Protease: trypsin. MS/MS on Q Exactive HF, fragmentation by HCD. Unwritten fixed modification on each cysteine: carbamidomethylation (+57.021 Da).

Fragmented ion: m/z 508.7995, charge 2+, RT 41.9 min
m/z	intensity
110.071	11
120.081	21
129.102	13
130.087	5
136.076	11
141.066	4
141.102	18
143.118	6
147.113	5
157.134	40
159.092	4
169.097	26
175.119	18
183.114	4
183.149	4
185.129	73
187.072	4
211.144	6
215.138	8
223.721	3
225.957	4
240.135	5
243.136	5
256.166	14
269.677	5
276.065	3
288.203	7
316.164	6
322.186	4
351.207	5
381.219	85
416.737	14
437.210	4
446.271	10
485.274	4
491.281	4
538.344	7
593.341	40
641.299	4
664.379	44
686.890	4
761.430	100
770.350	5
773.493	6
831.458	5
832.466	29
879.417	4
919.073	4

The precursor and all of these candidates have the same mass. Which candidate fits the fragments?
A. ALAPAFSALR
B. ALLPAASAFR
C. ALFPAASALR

Pick A, ALAPAFSALR. Matches (b and y ions) = 11 for A, 5 for B and 6 for C.

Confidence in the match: firm, 99%
Explained peaks: y7 at 761.43, y7^2 at 381.22, b2 at 185.13, y6 at 664.38, a2 at 157.13, y5 at 593.34, y8 at 832.47, int(AP) at 169.10, immonium F at 120.08, y1 at 175.12, int(AP-28) at 141.10, b3 at 256.17, y8^2 at 416.74, y4 at 446.27, y2 at 288.20, int(PAF) at 316.16, int(APA) at 240.14